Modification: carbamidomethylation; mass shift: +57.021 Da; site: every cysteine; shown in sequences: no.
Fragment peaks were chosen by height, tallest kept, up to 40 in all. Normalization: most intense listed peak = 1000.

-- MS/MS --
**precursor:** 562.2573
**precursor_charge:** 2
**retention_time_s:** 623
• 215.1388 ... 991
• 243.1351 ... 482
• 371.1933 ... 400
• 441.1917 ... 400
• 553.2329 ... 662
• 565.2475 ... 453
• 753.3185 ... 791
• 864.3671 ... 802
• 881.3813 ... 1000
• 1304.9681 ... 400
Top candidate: LEQTSDDSTK
How sure: strong
Close rivals: -
Mods: none
Molecular formula: C44H74N12O22
Calculated monoisotopic mass: 1122.5041 Da
Precursor mass error: -3.6 ppm
Matched intensity: 83%
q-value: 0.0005
Observed mass: 1122.500 Da
Fragment matches:
  215.1388 a2
  243.1351 b2
  371.1933 b3
  441.1917 y8++
  565.2475 y5
  753.3185 y7
  864.3671 y8-NH3
  881.3813 y8

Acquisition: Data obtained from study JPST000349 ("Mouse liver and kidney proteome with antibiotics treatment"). Derived from Mus musculus. The protease here was trypsin. The peptides were measured on TripleTOF 5600.